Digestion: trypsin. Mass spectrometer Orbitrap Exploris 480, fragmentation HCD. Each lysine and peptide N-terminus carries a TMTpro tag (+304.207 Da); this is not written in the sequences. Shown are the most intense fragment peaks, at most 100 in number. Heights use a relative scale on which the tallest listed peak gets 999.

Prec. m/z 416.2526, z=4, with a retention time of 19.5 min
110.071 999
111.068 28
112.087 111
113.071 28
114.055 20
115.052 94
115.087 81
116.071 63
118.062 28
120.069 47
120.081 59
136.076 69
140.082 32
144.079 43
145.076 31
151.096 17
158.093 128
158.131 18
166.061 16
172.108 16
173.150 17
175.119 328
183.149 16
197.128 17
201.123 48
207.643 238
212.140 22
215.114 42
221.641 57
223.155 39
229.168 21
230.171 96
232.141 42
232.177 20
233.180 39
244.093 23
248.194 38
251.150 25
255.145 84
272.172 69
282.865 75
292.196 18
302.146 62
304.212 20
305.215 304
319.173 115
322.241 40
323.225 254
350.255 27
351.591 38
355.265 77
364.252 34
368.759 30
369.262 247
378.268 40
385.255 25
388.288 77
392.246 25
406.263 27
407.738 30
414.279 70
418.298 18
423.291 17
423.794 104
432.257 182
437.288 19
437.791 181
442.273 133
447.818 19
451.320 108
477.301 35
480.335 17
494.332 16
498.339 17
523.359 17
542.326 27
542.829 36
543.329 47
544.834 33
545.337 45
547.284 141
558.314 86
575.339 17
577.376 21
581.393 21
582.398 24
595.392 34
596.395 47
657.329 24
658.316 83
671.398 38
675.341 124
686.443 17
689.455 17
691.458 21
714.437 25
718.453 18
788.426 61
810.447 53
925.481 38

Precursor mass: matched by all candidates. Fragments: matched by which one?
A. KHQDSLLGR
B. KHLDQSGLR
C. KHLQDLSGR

KHLQDLSGR, candidate C.

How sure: near certain
Assigned peaks:
  110.071 H immonium
  175.119 y1
  305.215 whole tag
  369.262 b1^2+
  432.257 y4
  437.791 b2^2+
  547.284 y5
  158.093 y1-17
  675.341 y6
  319.173 y3
  112.087 R-17 immonium
  658.316 y6-17
  302.146 y3-17
  788.426 y7
  201.123 internal LS
  215.114 y2-17
  232.141 y2
  223.155 internal HL-28
  925.481 y8
  251.150 internal HL
  657.329 y6-18
  244.093 internal QD
  292.196 b2^3+
  494.332 b3^2+